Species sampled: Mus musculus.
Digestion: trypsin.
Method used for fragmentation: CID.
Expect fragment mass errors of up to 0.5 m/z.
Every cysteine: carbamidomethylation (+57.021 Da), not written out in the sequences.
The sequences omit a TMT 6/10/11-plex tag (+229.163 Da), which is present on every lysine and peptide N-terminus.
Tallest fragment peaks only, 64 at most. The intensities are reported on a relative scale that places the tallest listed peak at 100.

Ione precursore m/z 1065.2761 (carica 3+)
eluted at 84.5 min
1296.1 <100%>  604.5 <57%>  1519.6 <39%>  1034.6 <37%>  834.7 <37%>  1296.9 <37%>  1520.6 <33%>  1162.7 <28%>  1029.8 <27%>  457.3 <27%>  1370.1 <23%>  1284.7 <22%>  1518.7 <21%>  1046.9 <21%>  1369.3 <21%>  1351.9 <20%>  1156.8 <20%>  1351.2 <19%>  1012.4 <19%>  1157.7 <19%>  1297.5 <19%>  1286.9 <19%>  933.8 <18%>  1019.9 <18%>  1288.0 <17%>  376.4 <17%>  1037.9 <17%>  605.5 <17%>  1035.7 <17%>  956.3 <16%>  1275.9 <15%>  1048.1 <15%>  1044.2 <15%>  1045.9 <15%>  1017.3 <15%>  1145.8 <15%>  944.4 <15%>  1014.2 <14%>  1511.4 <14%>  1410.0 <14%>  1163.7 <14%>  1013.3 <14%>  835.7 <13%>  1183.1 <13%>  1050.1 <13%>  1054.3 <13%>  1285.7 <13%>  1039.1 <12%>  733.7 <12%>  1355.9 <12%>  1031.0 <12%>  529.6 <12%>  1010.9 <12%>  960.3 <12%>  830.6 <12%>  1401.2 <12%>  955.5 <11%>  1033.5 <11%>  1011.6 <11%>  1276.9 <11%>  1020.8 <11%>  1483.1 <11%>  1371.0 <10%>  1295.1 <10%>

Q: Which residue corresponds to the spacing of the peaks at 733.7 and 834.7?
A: A gap of 101.0 fits threonine (T), residue mass 101.0.

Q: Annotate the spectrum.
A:
376.4 y1 +K
733.7 y2 +K
834.7 y3 +T
933.8 y4 +V
1034.6 y5 +T
1162.7 y6 +Q
1275.9 y7 +I
955.5 y12²⁺
1019.9 y13²⁺ +Q
1183.1 y16²⁺ +NLV
1296.1 y18²⁺ +PE
1369.3 y19²⁺ +F
457.3 b2 +NL
604.5 b3 +F
830.6 b5 +PE
944.4 b6 +N
1156.8 b8 +LV
1284.7 b9 +Q
1355.9 b10 +A
960.3 b14²⁺
1410.0 b20²⁺
1145.8 y6-NH3
605.5 b3+i
835.7 y3+i
1035.7 y5+i
1163.7 y6+i
1276.9 y7+i
1285.7 b9+i

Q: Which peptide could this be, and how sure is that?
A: NLFPENLVQACFQQIQTVTKK (firm, 99%)